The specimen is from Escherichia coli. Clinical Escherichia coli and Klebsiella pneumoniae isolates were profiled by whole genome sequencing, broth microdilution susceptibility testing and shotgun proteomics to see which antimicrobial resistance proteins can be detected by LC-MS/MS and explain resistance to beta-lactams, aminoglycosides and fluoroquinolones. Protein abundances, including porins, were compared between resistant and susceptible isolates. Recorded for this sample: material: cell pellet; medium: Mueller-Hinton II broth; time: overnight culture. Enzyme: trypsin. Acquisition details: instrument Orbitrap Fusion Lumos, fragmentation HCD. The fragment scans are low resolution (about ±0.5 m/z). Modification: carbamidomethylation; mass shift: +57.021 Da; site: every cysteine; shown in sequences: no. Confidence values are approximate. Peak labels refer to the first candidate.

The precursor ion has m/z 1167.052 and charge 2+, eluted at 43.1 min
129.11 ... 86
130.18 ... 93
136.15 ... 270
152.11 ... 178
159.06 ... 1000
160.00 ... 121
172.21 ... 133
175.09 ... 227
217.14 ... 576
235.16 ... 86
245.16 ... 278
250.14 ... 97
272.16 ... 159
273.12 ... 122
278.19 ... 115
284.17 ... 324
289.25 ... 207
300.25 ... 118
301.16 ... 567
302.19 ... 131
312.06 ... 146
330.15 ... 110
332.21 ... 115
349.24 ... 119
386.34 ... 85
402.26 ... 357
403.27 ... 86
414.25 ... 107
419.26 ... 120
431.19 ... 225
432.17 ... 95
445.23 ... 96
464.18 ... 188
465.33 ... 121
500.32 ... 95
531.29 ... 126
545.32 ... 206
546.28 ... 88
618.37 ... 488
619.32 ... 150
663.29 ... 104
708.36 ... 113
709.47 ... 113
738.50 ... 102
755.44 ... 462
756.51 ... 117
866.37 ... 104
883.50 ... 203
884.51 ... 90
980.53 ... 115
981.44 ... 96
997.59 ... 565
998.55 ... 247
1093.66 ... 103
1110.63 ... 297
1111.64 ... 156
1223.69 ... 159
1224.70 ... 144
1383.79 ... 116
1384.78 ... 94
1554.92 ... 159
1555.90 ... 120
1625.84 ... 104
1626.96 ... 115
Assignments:
m/z 175.09: y1 +R
m/z 289.25: y2 +N
m/z 402.26: y3 +I
m/z 531.29: y4 +E
m/z 618.37: y5 +S
m/z 755.44: y6 +H
m/z 883.50: y7 +Q
m/z 997.59: y8 +N
m/z 1110.63: y9 +I
m/z 1223.69: y10 +L
m/z 1383.79: y11 +C
m/z 1554.92: y13 +GN
m/z 1625.84: y14 +A
m/z 245.16: b2 +MI
m/z 431.19: b3 +W
m/z 545.32: b4 +N
m/z 708.36: b5 +Y
m/z 272.16: y2-NH3
m/z 738.50: y6-NH3
m/z 980.53: y8-NH3
m/z 414.25: b3-NH3
m/z 217.14: a2
m/z 136.15: immonium Y
m/z 159.06: immonium W
m/z 546.28: b4 iso1
m/z 619.32: y5 iso1
m/z 756.51: y6 iso1
m/z 884.51: y7 iso1
m/z 998.55: y8 iso1
m/z 1111.64: y9 iso1
m/z 1224.70: y10 iso1
m/z 1384.78: y11 iso1
m/z 1555.90: y13 iso1
m/z 1626.96: y14 iso1
Possible peptides:
  MIWNYAGNCLINQHSEINR	99%
Modifications: only the fixed ones
Formula: C100H153N31O30S2
Bond coverage: 16 of 18
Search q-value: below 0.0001
Protein match: Dimethyl sulfoxide reductase DmsA (dmsA, P18775)
Location: 477-495